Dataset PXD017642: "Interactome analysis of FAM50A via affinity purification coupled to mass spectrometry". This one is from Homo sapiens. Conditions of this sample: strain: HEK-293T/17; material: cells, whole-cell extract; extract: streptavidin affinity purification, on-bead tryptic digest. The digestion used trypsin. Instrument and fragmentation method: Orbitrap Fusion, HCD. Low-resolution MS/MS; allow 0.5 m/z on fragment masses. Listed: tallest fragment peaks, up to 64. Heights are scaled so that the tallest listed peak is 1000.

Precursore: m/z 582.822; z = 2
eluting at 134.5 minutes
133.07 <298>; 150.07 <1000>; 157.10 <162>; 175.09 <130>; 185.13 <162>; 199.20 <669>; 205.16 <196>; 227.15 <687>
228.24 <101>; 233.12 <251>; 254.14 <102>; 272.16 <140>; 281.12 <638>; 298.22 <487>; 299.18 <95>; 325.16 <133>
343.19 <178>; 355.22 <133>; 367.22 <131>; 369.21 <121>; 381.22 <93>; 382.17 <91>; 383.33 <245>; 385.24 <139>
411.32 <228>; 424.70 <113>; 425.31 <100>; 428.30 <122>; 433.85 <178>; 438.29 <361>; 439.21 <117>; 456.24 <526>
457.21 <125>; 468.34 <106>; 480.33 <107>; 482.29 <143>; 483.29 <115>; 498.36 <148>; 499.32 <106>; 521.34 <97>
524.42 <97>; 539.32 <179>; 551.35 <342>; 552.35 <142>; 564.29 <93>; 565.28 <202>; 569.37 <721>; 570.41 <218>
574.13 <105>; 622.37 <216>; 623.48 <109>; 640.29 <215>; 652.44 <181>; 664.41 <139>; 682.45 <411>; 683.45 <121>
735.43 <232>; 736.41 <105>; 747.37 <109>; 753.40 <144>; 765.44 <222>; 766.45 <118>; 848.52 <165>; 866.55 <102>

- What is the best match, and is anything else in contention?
  * ILALSALTTMM | 99%

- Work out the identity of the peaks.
  y(1): 150.07
a(2): 199.20
b(2): 227.15
y(2): 281.12
b(3): 298.22
y(3): 382.17
a(4): 383.33
b(4): 411.32
b(5)-H2O: 480.33
b(5): 498.36
b(6)-H2O: 551.35
b(6)-H2O M+1: 552.35
b(6): 569.37
b(6) M+1: 570.41
b(7)-H2O: 664.41
b(7): 682.45
b(7) M+1: 683.45
b(9)-H2O: 866.55

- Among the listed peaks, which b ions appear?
  b2, b3, b4, b5, b6 and b7.

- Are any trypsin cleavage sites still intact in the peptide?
  Zero missed sites.

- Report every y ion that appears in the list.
  y1, y2 and y3.